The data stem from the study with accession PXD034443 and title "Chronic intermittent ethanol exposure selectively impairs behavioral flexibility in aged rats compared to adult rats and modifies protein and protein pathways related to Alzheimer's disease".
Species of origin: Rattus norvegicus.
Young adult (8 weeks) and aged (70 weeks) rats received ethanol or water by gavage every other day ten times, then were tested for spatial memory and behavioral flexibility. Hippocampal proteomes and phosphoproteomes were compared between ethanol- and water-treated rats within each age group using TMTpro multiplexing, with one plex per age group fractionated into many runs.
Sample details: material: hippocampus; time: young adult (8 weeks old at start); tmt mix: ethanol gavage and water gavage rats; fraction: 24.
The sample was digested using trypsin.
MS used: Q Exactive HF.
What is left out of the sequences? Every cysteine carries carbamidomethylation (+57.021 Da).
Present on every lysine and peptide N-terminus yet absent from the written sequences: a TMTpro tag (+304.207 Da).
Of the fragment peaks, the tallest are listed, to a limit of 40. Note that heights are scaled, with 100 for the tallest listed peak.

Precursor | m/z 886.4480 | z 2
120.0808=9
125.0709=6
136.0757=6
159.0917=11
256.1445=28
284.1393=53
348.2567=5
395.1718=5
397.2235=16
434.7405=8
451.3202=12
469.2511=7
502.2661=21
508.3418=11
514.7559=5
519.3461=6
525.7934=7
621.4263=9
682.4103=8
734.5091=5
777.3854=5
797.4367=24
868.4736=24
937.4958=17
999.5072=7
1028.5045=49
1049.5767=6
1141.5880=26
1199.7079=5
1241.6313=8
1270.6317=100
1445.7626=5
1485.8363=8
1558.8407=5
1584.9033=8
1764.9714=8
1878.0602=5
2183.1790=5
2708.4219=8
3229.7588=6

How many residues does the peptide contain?
The peptide has 12 residues.

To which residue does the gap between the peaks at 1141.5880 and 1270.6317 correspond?
The gap comes to 129.0437. The residue that fits is glutamate (E), residue mass 129.0426.

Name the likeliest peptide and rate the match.
TLYDACIEPWLS, probability 99%

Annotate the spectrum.
| m/z | ion |
|---|---|
| 502.2661 | y4 |
| 519.3461 | b2 |
| 682.4103 | b3 |
| 797.4367 | b4 |
| 868.4736 | b5 |
| 1028.5045 | b6 |
| 1141.5880 | b7 |
| 1270.6317 | b8 |
| 256.1445 | PW-CO internal |
| 284.1393 | PW internal |
| 397.2235 | PWL internal |
| 136.0757 | Imm-Y |
| 159.0917 | Imm-W |